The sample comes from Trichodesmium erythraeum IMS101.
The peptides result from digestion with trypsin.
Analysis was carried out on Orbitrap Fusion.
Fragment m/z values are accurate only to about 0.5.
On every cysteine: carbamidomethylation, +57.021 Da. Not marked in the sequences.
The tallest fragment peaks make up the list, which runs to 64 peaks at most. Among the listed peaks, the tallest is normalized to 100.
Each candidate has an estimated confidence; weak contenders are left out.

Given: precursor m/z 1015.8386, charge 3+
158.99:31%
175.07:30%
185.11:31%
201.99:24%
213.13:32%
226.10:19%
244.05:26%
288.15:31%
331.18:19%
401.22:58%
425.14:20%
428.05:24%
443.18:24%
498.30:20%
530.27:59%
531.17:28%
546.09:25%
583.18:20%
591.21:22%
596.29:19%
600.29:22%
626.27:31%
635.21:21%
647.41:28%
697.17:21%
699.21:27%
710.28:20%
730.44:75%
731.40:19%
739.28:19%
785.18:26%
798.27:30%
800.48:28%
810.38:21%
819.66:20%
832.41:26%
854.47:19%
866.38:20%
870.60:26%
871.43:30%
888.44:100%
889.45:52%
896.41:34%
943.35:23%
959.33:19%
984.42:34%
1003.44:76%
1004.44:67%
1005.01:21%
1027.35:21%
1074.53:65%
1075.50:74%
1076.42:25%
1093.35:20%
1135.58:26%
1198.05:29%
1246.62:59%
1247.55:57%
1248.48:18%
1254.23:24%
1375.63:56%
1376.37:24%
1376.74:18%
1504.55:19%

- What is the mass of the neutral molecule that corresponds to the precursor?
  Taking the proton mass 1.00728 off the m/z and then multiplying by 3 gives 3044.494 Da.

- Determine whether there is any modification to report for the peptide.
  No, none.

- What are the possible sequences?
  1. VILNTNDTWLGLSNEEGDADGTSIELLR, confident

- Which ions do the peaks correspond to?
  175.07 is y1 | 288.15 is y2 | 401.22 is y3 | 530.27 is y4 | 730.44 is y6 | 888.44 is y8 | 1003.44 is y9 | 1074.53 is y10 | 1246.62 is y12 | 1375.63 is y13 | 1504.55 is y14 | 810.38 is y15++ | 213.13 is b2 | 871.43 is b8 | 854.47 is b8-NH3 | 185.11 is a2 | 158.99 is imm(W) | 531.17 is y4 iso1 | 731.40 is y6 iso1 | 889.45 is y8 iso1 | 1247.55 is y12 iso1

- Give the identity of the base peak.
  At m/z 888.44 the ion is y8, which denotes the last 8 residues (GTSIELLR), charge 1+.

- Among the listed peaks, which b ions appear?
  b2 and b8.